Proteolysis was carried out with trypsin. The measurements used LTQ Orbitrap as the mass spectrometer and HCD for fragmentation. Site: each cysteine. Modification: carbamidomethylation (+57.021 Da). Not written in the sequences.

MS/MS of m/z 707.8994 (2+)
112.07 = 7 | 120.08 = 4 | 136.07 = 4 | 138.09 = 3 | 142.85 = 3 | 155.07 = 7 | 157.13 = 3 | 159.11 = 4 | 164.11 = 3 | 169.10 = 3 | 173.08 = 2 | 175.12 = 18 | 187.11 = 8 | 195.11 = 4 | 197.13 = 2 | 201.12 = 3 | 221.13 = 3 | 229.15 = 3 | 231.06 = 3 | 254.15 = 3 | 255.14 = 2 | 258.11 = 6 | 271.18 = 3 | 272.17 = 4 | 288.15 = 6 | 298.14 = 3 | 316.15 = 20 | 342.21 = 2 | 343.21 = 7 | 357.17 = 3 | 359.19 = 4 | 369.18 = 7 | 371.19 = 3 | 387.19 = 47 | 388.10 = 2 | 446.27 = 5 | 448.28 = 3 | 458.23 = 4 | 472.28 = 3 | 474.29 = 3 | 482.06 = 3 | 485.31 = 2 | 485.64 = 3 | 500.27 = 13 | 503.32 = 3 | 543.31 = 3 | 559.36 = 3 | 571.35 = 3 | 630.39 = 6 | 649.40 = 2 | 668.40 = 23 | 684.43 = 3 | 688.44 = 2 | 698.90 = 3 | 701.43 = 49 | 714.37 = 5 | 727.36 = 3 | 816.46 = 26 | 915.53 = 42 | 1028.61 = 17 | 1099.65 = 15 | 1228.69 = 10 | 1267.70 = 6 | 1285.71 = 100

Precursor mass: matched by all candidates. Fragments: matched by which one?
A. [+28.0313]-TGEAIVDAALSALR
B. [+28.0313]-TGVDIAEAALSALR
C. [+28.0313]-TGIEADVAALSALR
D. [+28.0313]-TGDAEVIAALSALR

A, which is [+28.0313]-TGEAIVDAALSALR.

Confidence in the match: 0.90
Interpreted peaks: 1285.71 y13, 701.43 y7, 387.19 b4, 915.53 y9, 816.46 y8, 316.15 b3, 175.12 y1, 1028.61 y10, 1099.65 y11, 500.27 b5, 1228.69 y12, 187.11 b2, 369.18 b4-H2O, 258.11 int GEA, 288.15 a3, 630.39 y6, 1267.70 y13-H2O, 446.27 y4, 714.37 b7, 359.19 a4, 159.11 a2, 559.36 y5, 371.19 int GEAI, 698.90 precursor-H2O++, 201.12 int LS, 271.18 y2-NH3, 298.14 b3-H2O, 169.10 b2-H2O, 357.17 int VDAA, 472.28 a5, 342.21 y3-NH3